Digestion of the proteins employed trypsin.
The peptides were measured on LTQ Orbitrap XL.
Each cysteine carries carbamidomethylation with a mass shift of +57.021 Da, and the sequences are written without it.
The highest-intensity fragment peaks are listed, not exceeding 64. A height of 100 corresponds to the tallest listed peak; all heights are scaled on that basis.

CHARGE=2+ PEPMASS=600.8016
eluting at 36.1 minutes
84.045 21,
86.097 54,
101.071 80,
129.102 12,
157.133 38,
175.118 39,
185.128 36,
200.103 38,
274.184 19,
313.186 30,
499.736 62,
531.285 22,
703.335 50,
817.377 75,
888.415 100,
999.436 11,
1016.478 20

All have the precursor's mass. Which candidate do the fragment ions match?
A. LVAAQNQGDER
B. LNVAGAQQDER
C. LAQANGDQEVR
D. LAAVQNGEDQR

Answer: C
Per candidate, the matched b and y ions number 1 for A, 1 for B, 9 for C and 3 for D.

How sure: secure, 99%
Peak labels:
m/z 84.045: imm. E-H2O
m/z 86.097: imm. L/I
m/z 101.071: imm. Q
m/z 157.133: a2
m/z 175.118: y1
m/z 185.128: b2
m/z 200.103: AQ internal
m/z 274.184: y2
m/z 313.186: b3
m/z 499.736: y9-H2O++
m/z 531.285: y4
m/z 703.335: y6
m/z 817.377: y7
m/z 888.415: y8
m/z 1016.478: y9